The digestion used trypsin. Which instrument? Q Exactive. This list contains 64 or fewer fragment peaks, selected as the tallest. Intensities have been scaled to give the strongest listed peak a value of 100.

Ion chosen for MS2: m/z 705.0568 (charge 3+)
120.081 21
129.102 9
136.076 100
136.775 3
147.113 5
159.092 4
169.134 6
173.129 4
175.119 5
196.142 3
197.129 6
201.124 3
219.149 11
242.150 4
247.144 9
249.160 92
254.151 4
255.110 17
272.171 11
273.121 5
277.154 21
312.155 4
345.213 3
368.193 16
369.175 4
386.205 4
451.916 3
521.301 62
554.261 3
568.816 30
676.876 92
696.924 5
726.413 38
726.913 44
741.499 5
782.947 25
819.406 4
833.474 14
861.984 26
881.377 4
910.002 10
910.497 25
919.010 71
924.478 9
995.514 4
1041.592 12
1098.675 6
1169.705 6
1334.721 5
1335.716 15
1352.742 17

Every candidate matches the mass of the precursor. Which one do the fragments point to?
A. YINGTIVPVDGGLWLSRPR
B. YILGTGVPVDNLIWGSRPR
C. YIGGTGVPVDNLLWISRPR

A (YINGTIVPVDGGLWLSRPR). Looking at matched b and y ions, we get 12 for A, 4 for B and 6 for C.

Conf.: near certain, 99%
Fragment annotation:
y1 175.119
y2 272.171
y9 1041.592
y9^2+ 521.301
y12 1352.742
y12^2+ 676.876
y13^2+ 726.413
y14^2+ 782.947
y15^2+ 833.474
y16^2+ 861.984
y17^2+ 919.010
b2 277.154
y12-18 1334.721
y12-17 1335.716
y17-18^2+ 910.002
y17-17^2+ 910.497
a2 249.160
int VP-28 169.134
int LS-28 173.129
int VP 197.129
int LS 201.124
int NGT-18 255.110
int NGT 273.121
int PVD 312.155
int PVDG 369.175
int INGT 386.205
imm(Y) 136.076
imm(W) 159.092
y13^2+ M+1 726.913